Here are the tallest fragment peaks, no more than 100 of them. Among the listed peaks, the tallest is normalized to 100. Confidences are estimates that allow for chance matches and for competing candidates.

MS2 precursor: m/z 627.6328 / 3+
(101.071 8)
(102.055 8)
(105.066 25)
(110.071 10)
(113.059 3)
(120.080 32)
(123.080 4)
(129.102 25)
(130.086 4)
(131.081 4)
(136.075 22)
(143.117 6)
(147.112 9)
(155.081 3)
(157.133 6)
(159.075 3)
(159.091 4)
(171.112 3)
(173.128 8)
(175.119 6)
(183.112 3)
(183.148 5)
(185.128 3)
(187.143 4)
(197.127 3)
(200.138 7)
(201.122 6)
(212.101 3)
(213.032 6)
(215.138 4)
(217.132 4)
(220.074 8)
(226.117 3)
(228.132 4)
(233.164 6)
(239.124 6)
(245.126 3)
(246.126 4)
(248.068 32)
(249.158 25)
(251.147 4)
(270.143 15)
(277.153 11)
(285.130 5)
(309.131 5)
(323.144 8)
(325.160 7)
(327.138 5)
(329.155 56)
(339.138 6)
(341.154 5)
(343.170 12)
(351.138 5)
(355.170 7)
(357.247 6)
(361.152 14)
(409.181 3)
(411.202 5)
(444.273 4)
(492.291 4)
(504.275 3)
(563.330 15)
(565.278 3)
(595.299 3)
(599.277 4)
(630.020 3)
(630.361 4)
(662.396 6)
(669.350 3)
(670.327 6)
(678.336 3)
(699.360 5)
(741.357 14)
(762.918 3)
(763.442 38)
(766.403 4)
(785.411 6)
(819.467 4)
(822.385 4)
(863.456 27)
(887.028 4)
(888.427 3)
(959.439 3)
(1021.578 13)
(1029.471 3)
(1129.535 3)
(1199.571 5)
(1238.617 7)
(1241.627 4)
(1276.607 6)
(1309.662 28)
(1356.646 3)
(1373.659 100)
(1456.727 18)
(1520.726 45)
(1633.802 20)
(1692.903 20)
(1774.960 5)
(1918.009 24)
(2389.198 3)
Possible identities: {"SC(+57.02)LFPFGLHC(+57.02)TGM(+15.99)PIK": "99%"}
Mods: carbamidomethylation on C2, carbamidomethylation on C10 and oxidation on M13
Elemental formula: C84H129N21O22S3
Calculated mass: 1879.8783 Da
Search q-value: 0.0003
Taxon: Mus musculus
Observed mass: 1879.877 Da
Order taken from the database: S1-C2, G7-L8, C10-G12, P14-I15
Marked peaks: y1 = 147.112; y3 = 357.247; y4 = 504.275; y7 = 822.385; y8 = 959.439; y10 = 1129.535; y10(2+) = 565.278; y11 = 1276.607; y12 = 1373.659; y13 = 1520.726; y14 = 1633.802; b2 = 248.068; b3 = 361.152; y1-18 = 129.102; y1-17 = 130.086; y12-64 = 1309.662; y12-17 = 1356.646; y12-18(2+) = 678.336; y13-64 = 1456.727; y15-18(2+) = 888.427; a2 = 220.074; immonium H = 110.071; immonium F = 120.080

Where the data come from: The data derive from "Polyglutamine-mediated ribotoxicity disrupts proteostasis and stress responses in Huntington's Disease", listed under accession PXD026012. Organisms in this study: Homo sapiens and Mus musculus. Conditions of this sample: method: HCD, Orbitrap MS/MS peak list (MaxQuant). Digestion was done with trypsin. Fragment m/z values are singly charged equivalents where a charge could be assigned, and as recorded otherwise.